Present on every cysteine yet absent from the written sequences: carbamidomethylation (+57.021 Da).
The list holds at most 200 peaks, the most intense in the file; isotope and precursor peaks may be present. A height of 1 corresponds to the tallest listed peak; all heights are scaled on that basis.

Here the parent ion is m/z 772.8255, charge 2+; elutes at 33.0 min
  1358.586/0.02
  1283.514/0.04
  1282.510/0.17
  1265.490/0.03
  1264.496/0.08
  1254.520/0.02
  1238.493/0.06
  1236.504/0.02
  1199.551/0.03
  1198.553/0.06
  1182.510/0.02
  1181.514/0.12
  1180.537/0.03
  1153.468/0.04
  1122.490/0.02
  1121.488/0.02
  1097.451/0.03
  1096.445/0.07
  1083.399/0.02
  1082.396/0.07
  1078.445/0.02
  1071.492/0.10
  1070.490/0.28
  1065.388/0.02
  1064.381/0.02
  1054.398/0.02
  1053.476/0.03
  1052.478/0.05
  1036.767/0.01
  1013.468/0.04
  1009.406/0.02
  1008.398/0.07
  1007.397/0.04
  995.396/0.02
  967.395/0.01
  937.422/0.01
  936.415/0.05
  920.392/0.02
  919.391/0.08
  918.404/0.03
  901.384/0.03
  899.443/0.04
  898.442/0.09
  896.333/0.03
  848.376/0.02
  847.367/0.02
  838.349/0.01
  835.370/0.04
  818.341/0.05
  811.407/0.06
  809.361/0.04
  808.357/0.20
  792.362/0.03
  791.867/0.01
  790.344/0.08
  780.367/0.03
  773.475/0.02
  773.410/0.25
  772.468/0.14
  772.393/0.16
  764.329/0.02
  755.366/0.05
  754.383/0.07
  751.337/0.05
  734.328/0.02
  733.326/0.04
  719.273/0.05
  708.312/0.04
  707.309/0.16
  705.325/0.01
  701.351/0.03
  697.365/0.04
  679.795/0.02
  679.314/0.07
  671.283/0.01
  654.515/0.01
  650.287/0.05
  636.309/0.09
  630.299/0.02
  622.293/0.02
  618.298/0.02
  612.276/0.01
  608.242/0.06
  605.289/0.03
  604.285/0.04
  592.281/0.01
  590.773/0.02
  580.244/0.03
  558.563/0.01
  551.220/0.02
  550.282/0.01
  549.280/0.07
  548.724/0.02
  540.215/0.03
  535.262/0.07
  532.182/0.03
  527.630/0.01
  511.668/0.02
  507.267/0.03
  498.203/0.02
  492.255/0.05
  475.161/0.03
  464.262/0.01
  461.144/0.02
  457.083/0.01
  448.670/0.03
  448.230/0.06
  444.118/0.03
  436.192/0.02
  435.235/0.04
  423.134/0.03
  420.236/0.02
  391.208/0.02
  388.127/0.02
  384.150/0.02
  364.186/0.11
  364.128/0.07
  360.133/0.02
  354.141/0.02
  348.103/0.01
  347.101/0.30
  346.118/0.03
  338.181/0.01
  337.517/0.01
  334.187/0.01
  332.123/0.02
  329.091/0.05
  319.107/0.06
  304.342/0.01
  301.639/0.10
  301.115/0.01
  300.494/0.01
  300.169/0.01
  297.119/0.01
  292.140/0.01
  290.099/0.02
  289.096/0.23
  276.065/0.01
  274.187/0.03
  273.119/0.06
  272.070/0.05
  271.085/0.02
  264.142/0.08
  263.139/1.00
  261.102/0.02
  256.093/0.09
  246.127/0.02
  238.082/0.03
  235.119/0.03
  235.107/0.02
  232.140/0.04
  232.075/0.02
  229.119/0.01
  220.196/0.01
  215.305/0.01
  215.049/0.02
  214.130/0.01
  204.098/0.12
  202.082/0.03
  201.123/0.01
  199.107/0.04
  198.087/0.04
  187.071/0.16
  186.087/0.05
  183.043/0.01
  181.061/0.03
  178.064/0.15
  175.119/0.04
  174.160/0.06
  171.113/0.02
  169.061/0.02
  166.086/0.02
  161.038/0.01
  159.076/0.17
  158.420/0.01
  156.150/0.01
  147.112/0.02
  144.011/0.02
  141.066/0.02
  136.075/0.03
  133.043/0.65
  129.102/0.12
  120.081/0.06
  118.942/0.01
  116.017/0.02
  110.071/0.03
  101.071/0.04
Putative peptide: DACQGDSGGPHVTPF
Certainty: 0.99
Modified residues: only the fixed ones
Monoisotopic mass: 1543.6362 Da
Intensity explained: 52%
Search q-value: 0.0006
Neutral mass: 1543.636 Da
Termini: one end was not made by the enzyme
Fragment annotation: imm(Q) = 101.071, imm(H) = 110.071, imm(F) = 120.081, imm(C(cam)) = 133.043, a2 = 159.076, y1 = 166.086, b2-18 = 169.061, int(TP-28) = 171.113, int(QG) = 186.087, b2 = 187.071, int(TP) = 199.107, int(VT) = 201.123, int(SGG) = 202.082, int(AC) = 232.075, int(PH) = 235.119, int(CQ-28) = 261.102, y2 = 263.139, y2 M+1 = 264.142, int(CQ) = 289.096, int(CQ) M+1 = 290.099, int(GPH) = 292.140, int(QGD) = 301.115, a3 = 319.107, b3-18 = 329.091, int(PHV) = 334.187, int(HVT) = 338.181, int(CQG) = 346.118, b3 = 347.101, b3 M+1 = 348.103, int(ACQ) = 360.133, y3 = 364.186, int(GPHV) = 391.208, int(PHVT) = 435.235, int(CQGD) = 461.144, b4 = 475.161, b5 = 532.182, y12-18^2+ = 590.773, y13-17^2+ = 671.283, y13^2+ = 679.795, y6 = 697.365, y7 = 754.383, y8 = 811.407, y9 = 898.442, y9 M+1 = 899.443, y10 = 1013.468, y11-18 = 1052.478, y11-18 M+1 = 1053.476, a11 = 1054.398, b11-18 = 1064.381, b11-18 M+1 = 1065.388, y11 = 1070.490, y11 M+1 = 1071.492, b11 = 1082.396, b11 M+1 = 1083.399, y12-18 = 1180.537, y12-17 = 1181.514, y12-17 M+1 = 1182.510, y12 = 1198.553, y12 M+1 = 1199.551, a13 = 1254.520, b13-18 = 1264.496, b13-18 M+1 = 1265.490, b13 = 1282.510, b13 M+1 = 1283.514, y13 = 1358.586

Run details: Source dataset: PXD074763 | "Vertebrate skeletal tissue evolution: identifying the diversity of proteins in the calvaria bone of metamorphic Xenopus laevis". Sample from Xenopus laevis. Stage NF60 calvaria cleaned with collagenase/trypsin and dried, chondroitinase-treated, then extracted sequentially with 4 M guanidine (E1) and 0.5 M EDTA (E2). SP3 cleanup and trypsin digestion, reversed-phase nanoLC on UltiMate 3000 with Q Exactive HF-X, HCD. Sample conditions: material: calvaria bone (frontoparietal); time: stage NF60 (metamorphic tadpole). Digested with trypsin. For these measurements the instrument was Q Exactive HF-X and fragmentation was done by HCD.